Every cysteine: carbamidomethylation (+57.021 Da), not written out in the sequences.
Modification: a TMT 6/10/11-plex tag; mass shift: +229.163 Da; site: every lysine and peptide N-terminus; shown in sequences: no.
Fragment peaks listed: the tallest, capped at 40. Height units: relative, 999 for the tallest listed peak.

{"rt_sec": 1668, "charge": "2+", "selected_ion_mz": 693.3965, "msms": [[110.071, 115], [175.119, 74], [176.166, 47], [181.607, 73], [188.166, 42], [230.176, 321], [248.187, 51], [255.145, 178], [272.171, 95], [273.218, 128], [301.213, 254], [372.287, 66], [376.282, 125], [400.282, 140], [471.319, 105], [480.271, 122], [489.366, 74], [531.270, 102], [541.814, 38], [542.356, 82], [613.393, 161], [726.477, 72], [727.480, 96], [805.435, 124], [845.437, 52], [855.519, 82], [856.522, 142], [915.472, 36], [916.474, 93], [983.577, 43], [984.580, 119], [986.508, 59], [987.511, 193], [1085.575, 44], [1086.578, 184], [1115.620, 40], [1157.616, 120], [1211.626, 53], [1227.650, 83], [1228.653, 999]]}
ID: AVAAALEQMPR
Reliability: confident, 99%
Also possible: n/a
PTMs: only the fixed ones
Formula: C57[13C]4H105N16[15N]O17S
Theoretical neutral mass: 1384.7700 Da
Precursor mass error: +6.1 ppm
Cleavages seen: 10 of 10
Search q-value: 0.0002
From protein: Dihydrolipoyllysine-residue acetyltransferase component of pyruvate dehydrogenase complex (aceF, P06959)
Residues: 466-476
Measured neutral mass: 1384.778 Da
Order not shown by the fragments: none
Ions assigned: 175.12 y1 | 255.15 y2-NH3 | 272.17 y2 | 273.22 a1 | 301.21 b1 | 372.29 a2 | 400.28 b2 | 471.32 b3 | 531.27 y4 | 542.36 b4 | 613.39 b5 | 726.48 b6 | 855.52 b7 | 915.47 y8 | 983.58 b8 | 986.51 y9 | 1085.58 y10

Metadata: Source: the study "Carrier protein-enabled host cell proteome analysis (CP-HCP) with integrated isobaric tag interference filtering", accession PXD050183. The sample material stems from Escherichia coli. Experimental condition: strain: DH5-alpha; material: cell lysate digest; medium: LB broth. The protein sample was treated with trypsin for digestion. Fragmentation: HCD; instrument: Orbitrap Fusion.